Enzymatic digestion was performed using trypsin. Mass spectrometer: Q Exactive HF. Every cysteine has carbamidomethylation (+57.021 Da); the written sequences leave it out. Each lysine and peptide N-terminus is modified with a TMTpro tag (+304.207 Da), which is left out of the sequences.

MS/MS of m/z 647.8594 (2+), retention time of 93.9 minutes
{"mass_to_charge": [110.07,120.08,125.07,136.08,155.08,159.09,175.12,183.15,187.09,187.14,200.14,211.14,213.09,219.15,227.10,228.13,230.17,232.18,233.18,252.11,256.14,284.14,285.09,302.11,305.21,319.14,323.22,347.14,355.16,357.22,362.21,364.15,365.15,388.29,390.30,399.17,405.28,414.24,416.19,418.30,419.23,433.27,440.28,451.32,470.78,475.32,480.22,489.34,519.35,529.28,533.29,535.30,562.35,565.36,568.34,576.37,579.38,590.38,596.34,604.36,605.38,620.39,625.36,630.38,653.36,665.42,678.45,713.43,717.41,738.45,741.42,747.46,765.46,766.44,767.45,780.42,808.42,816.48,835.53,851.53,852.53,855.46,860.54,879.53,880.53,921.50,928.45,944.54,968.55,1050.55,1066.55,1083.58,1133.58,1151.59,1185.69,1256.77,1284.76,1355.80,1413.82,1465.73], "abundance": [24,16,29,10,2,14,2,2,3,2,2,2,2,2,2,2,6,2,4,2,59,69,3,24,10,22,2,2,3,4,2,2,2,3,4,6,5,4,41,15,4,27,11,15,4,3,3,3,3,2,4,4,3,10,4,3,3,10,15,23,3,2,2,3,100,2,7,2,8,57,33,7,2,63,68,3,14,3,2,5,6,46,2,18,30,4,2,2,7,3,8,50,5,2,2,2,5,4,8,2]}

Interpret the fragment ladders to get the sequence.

The precursor at m/z 647.8594 with charge 2+ has a neutral mass of 1293.704 Da.

y-ion ladder, read starting at the C-terminus, from H2O plus a proton (19.018):
y2 319.14: +300.12 = a gap, perhaps H + Y, or N + W
y3 416.19: +97.05 = P
y4 529.28: +113.09 = L/I
Last y ion to whole peptide (MH+): 765.43 = a stretch of undetermined residues

From a start of one proton (1.007), the b ions read from the N-terminal end:
b1 433.27: +432.26 = Q with the terminal +304.21
b2 596.34: +163.07 = Y
b3 653.36: +57.02 = G
b4 766.44: +113.08 = L/I
b5 879.53: +113.09 = L/I
Spacing between the final b ion and MH+ minus water: 397.17 = a stretch of undetermined residues

These steps get as far as QYGLLP(300.12 Da), leaving the gaps open. Read L as L or I.

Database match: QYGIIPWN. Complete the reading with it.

Gap 300.12 -> WN (300.122)
Whole peptide: calculated 1293.704 Da, measured 1293.704.

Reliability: 98%
Peaks accounted for:
* 653.36 = b3
* 766.44 = b4
* 738.45 = a4
* 416.19 = y3
* 433.27 = b1
* 302.11 = y2-NH3
* 319.14 = y2
* 879.53 = b5
* 596.34 = b2
* 159.09 = imm. W
* 305.21 = intact tag
* 136.08 = imm. Y
* 399.17 = y3-NH3
* 851.53 = a5
* 405.28 = a1
* 568.34 = a2
* 625.36 = a3
* 529.28 = y4